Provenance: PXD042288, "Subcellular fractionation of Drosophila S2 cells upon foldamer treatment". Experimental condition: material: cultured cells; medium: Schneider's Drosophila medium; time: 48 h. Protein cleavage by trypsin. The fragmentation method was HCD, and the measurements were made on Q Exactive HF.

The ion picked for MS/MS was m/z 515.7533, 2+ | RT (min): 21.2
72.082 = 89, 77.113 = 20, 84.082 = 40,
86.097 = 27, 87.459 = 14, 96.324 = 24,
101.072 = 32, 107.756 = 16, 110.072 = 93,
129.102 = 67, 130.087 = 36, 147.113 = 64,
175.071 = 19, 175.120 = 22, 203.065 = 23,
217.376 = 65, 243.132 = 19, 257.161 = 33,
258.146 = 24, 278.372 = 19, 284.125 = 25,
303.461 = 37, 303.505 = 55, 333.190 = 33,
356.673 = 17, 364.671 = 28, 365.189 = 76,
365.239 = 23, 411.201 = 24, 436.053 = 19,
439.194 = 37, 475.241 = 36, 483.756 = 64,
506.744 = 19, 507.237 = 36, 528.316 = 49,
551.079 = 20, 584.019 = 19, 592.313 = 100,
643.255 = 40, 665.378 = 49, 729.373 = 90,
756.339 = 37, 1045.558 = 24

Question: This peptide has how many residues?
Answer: 9 residues in total.

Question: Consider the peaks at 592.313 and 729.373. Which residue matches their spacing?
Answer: A difference of 137.060 is observed; it matches histidine (H), residue mass 137.059.

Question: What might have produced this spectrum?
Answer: DSVHGM(ox)IQK, very high

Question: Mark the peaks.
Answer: 592.31 y5 | 110.07 imm(H) | 729.37 y6 | 72.08 imm(V) | 365.19 y6(2+) | 129.10 y1-H2O | 147.11 y1 | 483.76 p-CH4SO(2+) | 528.32 y5-CH4SO | 665.38 y6-CH4SO | 84.08 imm(K-NH3) | 643.26 b6 | 756.34 b7 | 439.19 b4 | 507.24 p-NH3(2+) | 130.09 y1-NH3 | 257.16 y2-H2O | 333.19 y6-CH4SO(2+) | 101.07 imm(Q) | 86.10 imm(L/I) | 284.13 b3-H2O | 258.15 y2-NH3 | 411.20 a4 | 203.07 b2 | 506.74 p-H2O(2+) | 175.07 a2 | 356.67 y6-NH3(2+)

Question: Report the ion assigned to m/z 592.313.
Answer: Identity of m/z 592.313: y5 - the last 5 residues (GMIQK), charge 1+.

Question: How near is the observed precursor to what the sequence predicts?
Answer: The error is +0.7 ppm, given a calculated m/z of 515.7529.

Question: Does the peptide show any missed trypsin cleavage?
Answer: None.

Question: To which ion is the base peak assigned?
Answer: At m/z 592.313: y5, corresponding to the last 5 residues (GMIQK), charge 1+.